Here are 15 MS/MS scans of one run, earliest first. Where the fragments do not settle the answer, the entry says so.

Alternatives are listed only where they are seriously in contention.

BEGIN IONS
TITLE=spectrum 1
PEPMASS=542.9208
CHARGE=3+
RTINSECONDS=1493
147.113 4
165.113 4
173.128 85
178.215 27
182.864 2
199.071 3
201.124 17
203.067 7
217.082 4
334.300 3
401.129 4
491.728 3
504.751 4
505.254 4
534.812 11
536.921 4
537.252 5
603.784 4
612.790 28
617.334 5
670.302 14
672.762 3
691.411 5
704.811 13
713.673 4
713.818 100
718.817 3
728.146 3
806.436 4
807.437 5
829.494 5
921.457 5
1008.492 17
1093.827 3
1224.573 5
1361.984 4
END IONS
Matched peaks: 147.11 [y_1]; 691.41 [y_5]; 806.44 [y_6]; 921.46 [y_7]; 1008.49 [y_8]; 504.75 [y_8^2]; 1224.57 [y_10]; 612.79 [y_10^2]; 670.30 [y_11^2]; 713.82 [y_12^2]; 201.12 [b_2]; 603.78 [y_10-H2O^2]; 704.81 [y_12-H2O^2]; 173.13 [a_2]; 536.92 [precursor-H2O^3]; 199.07 [internal-SE-H2O]; 203.07 [internal-SD]; 217.08 [internal-SE]; 505.25 [y_8^2+i]; 537.25 [precursor-H2O^3+i]
Sequence: SLSDSESDDSKSK[+114.0429]K (prob. 55%); or SLSDSESDDSK[+114.0429]SKK (prob. 40%)

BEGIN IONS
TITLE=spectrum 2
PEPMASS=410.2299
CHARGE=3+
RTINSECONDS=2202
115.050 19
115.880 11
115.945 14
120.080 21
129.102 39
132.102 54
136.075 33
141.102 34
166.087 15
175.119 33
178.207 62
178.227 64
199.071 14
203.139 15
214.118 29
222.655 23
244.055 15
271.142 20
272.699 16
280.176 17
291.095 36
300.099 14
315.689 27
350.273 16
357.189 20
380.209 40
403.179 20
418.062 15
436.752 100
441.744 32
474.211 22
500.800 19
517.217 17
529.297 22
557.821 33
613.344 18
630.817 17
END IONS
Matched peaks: 175.12 [y_1]; 222.66 [y_3^2]; 315.69 [y_5^2]; 380.21 [y_6^2]; 436.75 [y_7^2]; 557.82 [y_8^2]; 357.19 [b_2]; 613.34 [y_5-NH3]
Sequence: NK[+114.0429]LEGEIRR (prob. 99%)

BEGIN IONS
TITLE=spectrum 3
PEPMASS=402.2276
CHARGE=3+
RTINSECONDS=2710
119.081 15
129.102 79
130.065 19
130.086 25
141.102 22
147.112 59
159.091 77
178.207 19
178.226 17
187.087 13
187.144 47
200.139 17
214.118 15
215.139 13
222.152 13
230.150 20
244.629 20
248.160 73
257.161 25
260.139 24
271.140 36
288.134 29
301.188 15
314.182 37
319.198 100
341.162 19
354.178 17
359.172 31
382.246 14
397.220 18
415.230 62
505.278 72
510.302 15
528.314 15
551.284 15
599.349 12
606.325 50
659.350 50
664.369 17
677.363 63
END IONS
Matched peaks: 147.11 [y_1]; 248.16 [y_2]; 319.20 [y_3]; 505.28 [y_4]; 606.33 [y_5]; 677.36 [y_6]; 314.18 [b_2]; 415.23 [b_3]; 528.31 [b_4]; 599.35 [b_5]; 129.10 [y_1-H2O]; 130.09 [y_1-NH3]; 230.15 [y_2-H2O]; 301.19 [y_3-H2O]; 244.63 [y_4-NH3^2]; 659.35 [y_6-H2O]; 397.22 [b_3-H2O]; 510.30 [b_4-H2O]; 187.14 [internal-TL-CO]; 215.14 [internal-TL]; 260.14 [internal-TW-CO]; 288.13 [internal-TW]; 341.16 [internal-ATW-H2O]; 359.17 [internal-ATW]; 159.09 [W immonium]
Sequence: AK[+114.0429]TLATWATK (prob. 99%)

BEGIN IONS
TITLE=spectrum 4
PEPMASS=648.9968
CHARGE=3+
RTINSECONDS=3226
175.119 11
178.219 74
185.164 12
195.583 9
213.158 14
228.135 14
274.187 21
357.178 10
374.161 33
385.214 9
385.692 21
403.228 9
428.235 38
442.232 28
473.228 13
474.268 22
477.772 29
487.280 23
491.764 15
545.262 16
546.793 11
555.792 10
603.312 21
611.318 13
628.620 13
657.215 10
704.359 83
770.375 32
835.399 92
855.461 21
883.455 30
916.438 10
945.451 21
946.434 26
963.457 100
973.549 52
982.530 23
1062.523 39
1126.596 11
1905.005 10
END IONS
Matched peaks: 175.12 [y_1]; 274.19 [y_2]; 403.23 [y_3]; 474.27 [y_4]; 603.31 [y_5]; 704.36 [y_6]; 835.40 [y_7]; 963.46 [y_8]; 1062.52 [y_9]; 374.16 [b_3]; 770.38 [b_6]; 385.69 [b_6^2]; 883.46 [b_7]; 442.23 [b_7^2]; 982.53 [b_8]; 491.76 [b_8^2]; 555.79 [b_9^2]; 385.21 [y_3-H2O]; 945.45 [y_8-H2O]; 946.43 [y_8-NH3]; 473.23 [y_8-H2O^2]; 855.46 [y_14-H2O^2]; 546.79 [b_9-H2O^2]; 228.14 [internal-VQ]
Sequence: GC[+57.0215]RPGK[+114.0429]IVQMTEAEVR (prob. 99%)

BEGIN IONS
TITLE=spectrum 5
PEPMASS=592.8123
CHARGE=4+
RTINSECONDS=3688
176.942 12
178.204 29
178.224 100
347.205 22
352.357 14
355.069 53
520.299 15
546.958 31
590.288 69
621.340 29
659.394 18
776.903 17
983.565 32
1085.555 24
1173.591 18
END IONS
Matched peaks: 347.21 [y_3]; 590.29 [y_5]; 1085.56 [y_10]; 776.90 [b_13^2]
Sequence: YGLK[+114.0429]HLAEEKPDGLINEATR (prob. 30%); or YGLKHLAEEK[+114.0429]PDGLINEATR (prob. 30%)

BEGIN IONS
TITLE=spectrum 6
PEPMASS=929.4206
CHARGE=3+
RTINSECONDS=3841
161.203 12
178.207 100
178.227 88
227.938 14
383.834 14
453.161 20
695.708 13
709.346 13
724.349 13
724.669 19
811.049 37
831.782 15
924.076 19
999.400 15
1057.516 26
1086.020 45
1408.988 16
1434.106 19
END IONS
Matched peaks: 1057.52 [y_17^2]; 1086.02 [y_18^2]; 811.05 [y_20^3]; 453.16 [b_4]; 999.40 [b_9]
Sequence: [-17.0265]-QEDPYGPQTK[+114.0429]EVNEQTHFASMPR (prob. 60%)

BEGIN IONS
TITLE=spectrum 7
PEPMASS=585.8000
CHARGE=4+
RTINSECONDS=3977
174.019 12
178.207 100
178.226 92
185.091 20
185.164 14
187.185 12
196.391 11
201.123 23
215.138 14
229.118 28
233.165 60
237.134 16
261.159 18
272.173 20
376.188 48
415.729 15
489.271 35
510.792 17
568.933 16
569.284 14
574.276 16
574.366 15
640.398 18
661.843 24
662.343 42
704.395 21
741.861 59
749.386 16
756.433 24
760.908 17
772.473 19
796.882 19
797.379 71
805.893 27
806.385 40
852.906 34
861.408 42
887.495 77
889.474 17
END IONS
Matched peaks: 272.17 [y_2]; 756.43 [y_5]; 661.84 [y_10^2]; 741.86 [y_11^2]; 805.89 [y_12^2]; 261.16 [b_2]; 376.19 [b_3]; 489.27 [b_4]; 796.88 [y_12-H2O^2]; 797.38 [y_12-NH3^2]; 861.41 [y_13-NH3^2]; 233.17 [a_2]
Sequence: FIDLLQQC[+57.0215]TQEHAK[+114.0429]EIPR (prob. 90%)

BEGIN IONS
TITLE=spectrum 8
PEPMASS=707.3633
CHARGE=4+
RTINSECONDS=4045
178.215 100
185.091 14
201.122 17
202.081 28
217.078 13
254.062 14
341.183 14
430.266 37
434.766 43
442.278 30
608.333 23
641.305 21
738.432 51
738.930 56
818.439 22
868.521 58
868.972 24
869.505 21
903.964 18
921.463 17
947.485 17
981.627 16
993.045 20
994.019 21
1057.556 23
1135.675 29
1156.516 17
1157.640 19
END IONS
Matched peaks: 430.27 [y_4]; 868.52 [y_7]; 434.77 [y_7^2]; 981.63 [y_8]; 1135.68 [y_10]; 738.43 [y_13^2]; 818.44 [y_14^2]; 868.97 [y_15^2]; 993.05 [y_17^2]; 1057.56 [y_18^2]; 202.08 [b_2]; 185.09 [internal-PS]; 341.18 [internal-PDK]; 738.93 [y_13^2+i]
Sequence: SNPSEVVEFTTC[+57.0215]PDKPGIPVK[+114.0429]PSVK (prob. 90%)

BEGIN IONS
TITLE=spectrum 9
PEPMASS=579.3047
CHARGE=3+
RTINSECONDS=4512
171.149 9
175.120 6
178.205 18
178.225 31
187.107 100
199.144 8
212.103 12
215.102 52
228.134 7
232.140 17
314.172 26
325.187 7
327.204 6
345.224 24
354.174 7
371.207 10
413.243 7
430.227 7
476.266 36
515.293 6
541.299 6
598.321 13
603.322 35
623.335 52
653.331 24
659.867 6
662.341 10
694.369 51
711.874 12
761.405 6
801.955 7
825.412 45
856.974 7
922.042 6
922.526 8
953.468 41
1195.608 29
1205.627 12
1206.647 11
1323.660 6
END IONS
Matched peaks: 175.12 [y_1]; 232.14 [y_2]; 345.22 [y_3]; 476.27 [y_4]; 623.34 [y_5]; 694.37 [y_6]; 825.41 [y_7]; 953.47 [y_8]; 1195.61 [y_9]; 1323.66 [y_10]; 662.34 [y_10^2]; 711.87 [y_11^2]; 761.41 [y_12^2]; 215.10 [b_2]; 314.17 [b_3]; 413.24 [b_4]; 541.30 [b_5]; 187.11 [a_2]; 171.15 [internal-VV-CO]; 199.14 [internal-VV]; 228.13 [internal-VQ]; 327.20 [internal-VVQ]; 371.21 [internal-QK[+114.0429]]
Sequence: DVVVQK[+114.0429]QMAFMLGR (prob. 99%)

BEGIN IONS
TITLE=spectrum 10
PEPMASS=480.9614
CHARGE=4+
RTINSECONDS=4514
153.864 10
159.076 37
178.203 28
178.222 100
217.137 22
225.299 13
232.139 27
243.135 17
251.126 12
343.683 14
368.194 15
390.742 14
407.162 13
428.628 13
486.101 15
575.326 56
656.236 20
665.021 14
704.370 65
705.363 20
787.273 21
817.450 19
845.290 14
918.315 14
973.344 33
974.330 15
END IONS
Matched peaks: 232.14 [y_2]; 575.33 [y_4]; 704.37 [y_5]; 817.45 [y_6]; 973.34 [b_8]; 343.68 [y_5-H2O^2]; 159.08 [a_2]
Sequence: DAMHEMEEMIETK[+114.0429]GR (prob. 90%)

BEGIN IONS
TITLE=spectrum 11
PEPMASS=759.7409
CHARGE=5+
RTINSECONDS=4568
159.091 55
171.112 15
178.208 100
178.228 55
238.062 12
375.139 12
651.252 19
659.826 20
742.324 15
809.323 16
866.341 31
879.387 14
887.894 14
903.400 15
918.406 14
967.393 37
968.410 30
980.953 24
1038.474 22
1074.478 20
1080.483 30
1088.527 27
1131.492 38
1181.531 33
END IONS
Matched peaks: 651.25 [y_5]; 809.32 [y_7]; 866.34 [y_8]; 967.39 [y_9]; 1080.48 [y_10]; 887.89 [y_15^2]; 980.95 [y_16^2]; 1038.47 [y_17^2]; 1131.49 [y_19^2]; 171.11 [b_2]; 918.41 [b_9]; 1088.53 [b_11]; 879.39 [y_15-NH3^2]; 742.32 [b_7-H2O]; 159.09 [W immonium]
Sequence: LGTYMGHTGAVWC[+57.0215]VDADWDTK[+114.0429]HVLTGSADNSC[+57.0215]R (prob. 90%)

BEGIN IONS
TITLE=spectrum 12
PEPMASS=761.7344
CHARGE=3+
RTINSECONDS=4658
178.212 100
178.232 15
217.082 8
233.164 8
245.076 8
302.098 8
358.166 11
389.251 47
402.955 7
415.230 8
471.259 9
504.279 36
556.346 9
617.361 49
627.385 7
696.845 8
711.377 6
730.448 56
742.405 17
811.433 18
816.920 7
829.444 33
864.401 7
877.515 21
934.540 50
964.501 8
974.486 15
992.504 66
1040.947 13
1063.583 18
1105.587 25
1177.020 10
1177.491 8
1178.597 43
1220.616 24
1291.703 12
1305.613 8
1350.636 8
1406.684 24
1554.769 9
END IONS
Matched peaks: 389.25 [y_2]; 504.28 [y_3]; 617.36 [y_4]; 730.45 [y_5]; 877.52 [y_6]; 934.54 [y_7]; 1063.58 [y_8]; 1178.60 [y_9]; 1291.70 [y_10]; 964.50 [y_16^2]; 556.35 [b_6]; 627.39 [b_7]; 742.41 [b_8]; 829.44 [b_9]; 415.23 [b_9^2]; 992.50 [b_10]; 1105.59 [b_11]; 1220.62 [b_12]; 1406.68 [b_14]; 811.43 [b_9-H2O]; 974.49 [b_10-H2O]; 217.08 [internal-DE-CO]; 245.08 [internal-DE]; 302.10 [internal-DEG]; 471.26 [internal-LDK[+114.0429]]
Sequence: KLGGSLADSYLDEGFLLDK[+114.0429]K (prob. 99%)

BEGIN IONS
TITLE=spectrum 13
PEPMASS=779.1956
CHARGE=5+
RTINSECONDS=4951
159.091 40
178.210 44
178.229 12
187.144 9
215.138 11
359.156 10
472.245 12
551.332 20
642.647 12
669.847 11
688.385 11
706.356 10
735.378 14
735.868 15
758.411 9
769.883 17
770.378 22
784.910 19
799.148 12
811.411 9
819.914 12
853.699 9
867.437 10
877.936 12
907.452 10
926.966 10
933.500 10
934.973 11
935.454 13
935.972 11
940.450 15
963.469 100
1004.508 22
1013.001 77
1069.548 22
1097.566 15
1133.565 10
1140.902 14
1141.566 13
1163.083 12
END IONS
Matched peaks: 551.33 [y_5]; 688.39 [y_6]; 1004.51 [y_9]; 1133.57 [y_10]; 769.88 [y_12^2]; 934.97 [y_16^2]; 963.47 [y_17^2]; 642.65 [y_17^3]; 1013.00 [y_18^2]; 1069.55 [y_19^2]; 1140.90 [y_30^3]; 215.14 [b_2]; 472.25 [b_4]; 811.41 [b_7]; 669.85 [b_12^2]; 735.38 [b_13^2]; 784.91 [b_14^2]; 877.94 [b_15^2]; 187.14 [a_2]; 359.16 [internal-TEQ]; 159.09 [W immonium]; 770.38 [y_12^2+i]
Sequence: LTEQPELANKVDMVWIVGGSSVYK[+114.0429]EAMNHPGHLK (prob. 90%)

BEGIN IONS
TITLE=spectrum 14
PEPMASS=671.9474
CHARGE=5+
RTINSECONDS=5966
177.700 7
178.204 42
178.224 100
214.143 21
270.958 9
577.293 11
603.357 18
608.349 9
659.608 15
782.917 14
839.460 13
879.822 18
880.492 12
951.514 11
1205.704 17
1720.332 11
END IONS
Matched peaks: 1205.70 [y_10]; 603.36 [y_10^2]; 782.92 [y_13^2]; 839.46 [y_14^2]
Sequence: MSTANTDPFKDDLK[+114.0429]IDLMPHDLITQLLR (prob. 30%); or MSTANTDPFK[+114.0429]DDLKIDLMPHDLITQLLR (prob. 25%)

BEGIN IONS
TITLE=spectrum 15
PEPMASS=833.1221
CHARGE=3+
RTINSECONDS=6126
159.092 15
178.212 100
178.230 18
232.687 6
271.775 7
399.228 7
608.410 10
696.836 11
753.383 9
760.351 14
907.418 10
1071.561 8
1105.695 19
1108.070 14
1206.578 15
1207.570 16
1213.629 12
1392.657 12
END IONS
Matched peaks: 760.35 [y_6]; 907.42 [y_7]; 1206.58 [y_9]; 1392.66 [y_10]; 696.84 [y_10^2]; 753.38 [y_11^2]; 399.23 [b_4]; 1105.70 [b_11]; 159.09 [W immonium]
Sequence: GLIDVKPLGVIWGK[+114.0429]FSEFYSK (prob. 90%)

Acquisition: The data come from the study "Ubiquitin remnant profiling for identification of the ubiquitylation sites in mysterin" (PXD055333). The sample derives from Homo sapiens. Proteins were proteolysed with trypsin. Spectra from Orbitrap Fusion Lumos, fragmentation method HCD.